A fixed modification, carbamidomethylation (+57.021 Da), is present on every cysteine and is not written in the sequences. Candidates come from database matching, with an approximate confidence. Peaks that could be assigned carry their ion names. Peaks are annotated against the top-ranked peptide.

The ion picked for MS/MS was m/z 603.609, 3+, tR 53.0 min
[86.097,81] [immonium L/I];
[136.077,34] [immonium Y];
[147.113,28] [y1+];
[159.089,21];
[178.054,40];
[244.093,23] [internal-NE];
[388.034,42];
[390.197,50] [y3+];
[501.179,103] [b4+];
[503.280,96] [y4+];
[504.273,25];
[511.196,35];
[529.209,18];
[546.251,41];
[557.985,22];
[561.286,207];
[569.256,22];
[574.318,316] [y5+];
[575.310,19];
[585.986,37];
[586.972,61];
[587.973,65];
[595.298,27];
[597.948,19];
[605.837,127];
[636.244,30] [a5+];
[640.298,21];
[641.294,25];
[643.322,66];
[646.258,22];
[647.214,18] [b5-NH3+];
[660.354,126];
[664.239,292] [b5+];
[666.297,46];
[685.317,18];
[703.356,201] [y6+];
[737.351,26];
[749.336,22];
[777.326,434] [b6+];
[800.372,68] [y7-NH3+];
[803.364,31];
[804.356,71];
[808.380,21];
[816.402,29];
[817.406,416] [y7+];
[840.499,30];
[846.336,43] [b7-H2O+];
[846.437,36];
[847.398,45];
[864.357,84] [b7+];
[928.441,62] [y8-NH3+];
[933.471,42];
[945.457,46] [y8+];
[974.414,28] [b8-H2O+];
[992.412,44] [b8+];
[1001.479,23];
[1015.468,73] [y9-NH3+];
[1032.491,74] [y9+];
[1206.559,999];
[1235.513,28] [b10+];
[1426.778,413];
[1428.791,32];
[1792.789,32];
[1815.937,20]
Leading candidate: CPNEYLSQNEALNEK
ID confidence: 99%
Alternatives: none
Calculated monoisotopic mass: 1807.8047 Da
Explained intensity: 47%
From protein: Fructose-1,6-bisphosphatase class 1 (fbp, C3K7D6)
Residues: 135-149
Species: Pseudomonas fluorescens

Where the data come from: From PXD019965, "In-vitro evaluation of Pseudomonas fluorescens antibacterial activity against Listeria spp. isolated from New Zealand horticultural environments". Origin (species): Pseudomonas fluorescens. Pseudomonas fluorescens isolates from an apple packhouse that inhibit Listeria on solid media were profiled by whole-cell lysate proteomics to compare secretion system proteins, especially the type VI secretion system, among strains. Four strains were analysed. Cultures grown 24 h in BHI broth, pelleted; whole-cell lysates urea-denatured, cysteines alkylated with iodoacetamide, trypsin digested; nanoLC-MS/MS on TripleTOF 6600 with information-dependent acquisition, ProteinPilot search against UniProt P. fluorescens. Proteolysis: trypsin. Instrument for these spectra: TripleTOF 6600.